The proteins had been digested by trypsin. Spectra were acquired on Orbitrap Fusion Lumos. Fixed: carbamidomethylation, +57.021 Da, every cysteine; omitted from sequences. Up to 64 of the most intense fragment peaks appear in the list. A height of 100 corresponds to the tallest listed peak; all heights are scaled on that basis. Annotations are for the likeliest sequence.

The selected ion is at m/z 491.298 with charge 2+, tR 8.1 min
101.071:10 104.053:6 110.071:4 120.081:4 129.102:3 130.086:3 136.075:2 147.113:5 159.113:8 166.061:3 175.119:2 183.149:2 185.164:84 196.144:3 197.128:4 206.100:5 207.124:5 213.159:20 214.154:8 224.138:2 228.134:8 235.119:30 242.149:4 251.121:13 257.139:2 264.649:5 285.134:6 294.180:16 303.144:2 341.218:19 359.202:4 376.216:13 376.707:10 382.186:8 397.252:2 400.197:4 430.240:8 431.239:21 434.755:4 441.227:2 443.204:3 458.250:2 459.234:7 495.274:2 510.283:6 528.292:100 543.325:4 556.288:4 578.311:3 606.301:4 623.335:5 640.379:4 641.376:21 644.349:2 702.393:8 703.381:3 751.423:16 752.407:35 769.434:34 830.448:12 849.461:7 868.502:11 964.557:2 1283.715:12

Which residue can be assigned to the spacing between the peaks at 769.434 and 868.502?
A residue mass of 99.068, that of valine (V), matches the observed gap of 99.068.

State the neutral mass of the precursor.
It is 980.581 Da, since (m/z − 1.00728) × 2 gives that value.

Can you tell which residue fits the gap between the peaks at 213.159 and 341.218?
The observed gap, 128.059, agrees with the residue mass of glutamine (Q), 128.059.

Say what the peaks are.
y4 528.292, a2 185.164, y6-NH3 752.407, y6 769.434, internal PH 235.119, y3 431.239, y5 641.376, b2 213.159, b3 341.218, y2 294.180, y7 868.502, y6-NH3++ 376.707, imm Q 101.071, internal QI-CO 214.154, internal VQ 228.134, internal PHF 382.186, y4-H2O 510.283, internal HF 285.134, y1 147.113, y4++ 264.649, internal PH-CO 207.124, imm F 120.081, imm H 110.071, internal QI 242.149, y7++ 434.755, y1-H2O 129.102, y1-NH3 130.086, internal IPHF 495.274, internal HF-CO 257.139

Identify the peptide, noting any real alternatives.
LVQIPHFK (confident)
Likely interfering peptide: SVYRPLNPLAPSR, charge 3, m/z 490.61; its peaks: y1 175.119, y3 359.202, y4 430.240, y5 543.325, y6 640.379, b7 830.448, y9 964.557, y11 1283.715